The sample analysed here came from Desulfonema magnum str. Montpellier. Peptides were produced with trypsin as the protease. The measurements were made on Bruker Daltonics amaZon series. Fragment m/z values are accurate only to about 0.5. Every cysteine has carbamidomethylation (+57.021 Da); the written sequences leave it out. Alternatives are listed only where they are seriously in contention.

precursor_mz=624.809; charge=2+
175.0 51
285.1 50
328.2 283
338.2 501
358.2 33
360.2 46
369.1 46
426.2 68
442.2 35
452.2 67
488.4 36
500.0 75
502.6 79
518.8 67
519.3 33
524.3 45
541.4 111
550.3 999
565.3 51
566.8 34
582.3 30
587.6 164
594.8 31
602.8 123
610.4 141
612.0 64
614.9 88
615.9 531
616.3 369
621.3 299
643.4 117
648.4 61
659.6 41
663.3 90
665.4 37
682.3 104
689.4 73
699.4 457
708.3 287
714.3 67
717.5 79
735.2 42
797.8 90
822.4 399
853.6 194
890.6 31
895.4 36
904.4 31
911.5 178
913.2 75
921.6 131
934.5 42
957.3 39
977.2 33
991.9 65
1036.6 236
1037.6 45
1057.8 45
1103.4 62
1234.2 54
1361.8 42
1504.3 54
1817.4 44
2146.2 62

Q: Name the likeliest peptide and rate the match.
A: VLDVNSAPDYR (confidence 0.99)

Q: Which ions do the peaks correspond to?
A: y4 550.3, precursor-H2O 2+ 615.9, y2 338.2, b7 699.4, y7 822.4, y5 621.3, y6 708.3, b3 328.2, y9 1036.6, b9 911.5, b6-H2O 610.4, y8 921.6, b5 541.4, b7-NH3 682.3, y9 2+ 518.8, y8-H2O 2+ 452.2, y1 175.0, y9 iso1 1037.6, b5-NH3 524.3, y8-NH3 904.4

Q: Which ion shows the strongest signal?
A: m/z 550.3 is y4: the last 4 residues (PDYR), charge 1+.

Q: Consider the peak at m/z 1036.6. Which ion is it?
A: The annotation at m/z 1036.6 is y9, which stands for the last 9 residues (DVNSAPDYR), charge 1+.

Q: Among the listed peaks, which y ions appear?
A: y1, y2, y4, y5, y6, y7, y8 and y9.

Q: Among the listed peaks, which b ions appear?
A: b3, b5, b7 and b9.